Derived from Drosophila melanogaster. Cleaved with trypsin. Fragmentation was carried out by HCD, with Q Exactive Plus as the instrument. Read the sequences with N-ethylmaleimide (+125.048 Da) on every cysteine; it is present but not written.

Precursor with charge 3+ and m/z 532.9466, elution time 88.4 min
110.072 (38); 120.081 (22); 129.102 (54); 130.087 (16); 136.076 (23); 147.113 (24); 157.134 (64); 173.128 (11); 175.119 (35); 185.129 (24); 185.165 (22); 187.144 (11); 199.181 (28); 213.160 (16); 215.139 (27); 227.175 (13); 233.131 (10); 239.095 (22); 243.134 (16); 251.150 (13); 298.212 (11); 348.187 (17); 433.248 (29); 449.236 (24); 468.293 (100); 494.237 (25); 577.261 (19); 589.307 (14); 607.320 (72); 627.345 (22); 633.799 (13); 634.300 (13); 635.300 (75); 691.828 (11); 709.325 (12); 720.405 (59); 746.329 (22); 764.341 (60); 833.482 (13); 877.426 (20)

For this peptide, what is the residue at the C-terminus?
K = lysine.

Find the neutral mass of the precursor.
1595.818 Da; that is (m/z − 1.00728) times 3.

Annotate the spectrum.
y1+ +K (147.11), y4+ +GSG (348.19), y5+ +T (449.24), y7+ +GE (635.30), y8+ +E (764.34), y9+ +I (877.43), b4+ (494.24), b5+ +L (607.32), b6+ +I (720.41), b7+ +I (833.48), y1-H2O+ (129.10), y1-NH3+ (130.09), y8-H2O+ (746.33), b5-H2O+ (589.31), int(VL-CO) (185.17), int(LI-CO) (199.18), int(VL) (213.16), int(IE-CO) (215.14), int(LI) (227.18), int(IE) (243.13), H immonium (110.07)

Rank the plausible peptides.
EHQVLIIEGETGSGK (confident)

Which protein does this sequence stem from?
RNA helicase (l(2)37Cb, Q9VIZ3), residues 267 to 281.

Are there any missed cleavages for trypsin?
No.